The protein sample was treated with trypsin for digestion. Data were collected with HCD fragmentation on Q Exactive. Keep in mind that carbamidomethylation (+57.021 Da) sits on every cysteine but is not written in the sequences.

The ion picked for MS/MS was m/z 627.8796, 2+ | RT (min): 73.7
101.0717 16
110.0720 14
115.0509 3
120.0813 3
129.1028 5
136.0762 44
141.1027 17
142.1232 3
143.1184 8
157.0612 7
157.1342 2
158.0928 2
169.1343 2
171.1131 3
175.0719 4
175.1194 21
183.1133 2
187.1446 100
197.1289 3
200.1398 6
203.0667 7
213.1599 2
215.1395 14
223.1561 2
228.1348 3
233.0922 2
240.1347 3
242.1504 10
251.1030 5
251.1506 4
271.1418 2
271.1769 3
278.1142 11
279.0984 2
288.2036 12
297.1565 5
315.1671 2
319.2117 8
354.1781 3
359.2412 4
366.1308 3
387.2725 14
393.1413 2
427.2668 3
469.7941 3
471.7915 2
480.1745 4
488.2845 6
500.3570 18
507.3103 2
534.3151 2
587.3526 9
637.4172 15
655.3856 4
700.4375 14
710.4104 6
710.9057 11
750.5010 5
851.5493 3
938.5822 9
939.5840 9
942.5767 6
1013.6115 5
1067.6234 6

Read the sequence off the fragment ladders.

Charge 2+ and m/z 627.8796 put the neutral mass of the precursor at 1253.745 Da.

y series, read from the C-terminus, beginning at water plus a proton (19.018):
y1 175.1194: +156.1016 = R
y2 288.2036: +113.0842 = L/I
y3 359.2412: +71.0376 = A
y4 488.2845: +129.0433 = E
y5 587.3526: +99.0681 = V
y6 700.4375: +113.0849 = L/I
y? 942.5767: +242.1392 = a gap that fits E + L/I, or K + N (order open)
y? 1013.6115: +71.0348 = A
From the last y ion to the whole peptide (MH+): 241.14 = a gap that fits L/I + Q (order open)

Partial sequence: (241.14 Da)A(242.1392 Da)LVEALR. L = Leu or Ile.

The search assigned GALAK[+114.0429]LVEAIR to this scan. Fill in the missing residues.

- GAL: calculated 241.143, observed 241.14
- K[+114.0429]: calculated 242.138, observed 242.1392
The peptide's calculated mass is 1253.746 Da.

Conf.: 0.99
Annotation: y1 at 175.1194, y2 at 288.2036, y3 at 359.2412, y4 at 488.2845, y5 at 587.3526, y6 at 700.4375, y7 at 942.5767, y7++ at 471.7915, y8 at 1013.6115, y8++ at 507.3103, b3 at 242.1504, y1-NH3 at 158.0928, y2-NH3 at 271.1769, a2 at 101.0717, internal-LAK[+114.0429] at 427.2668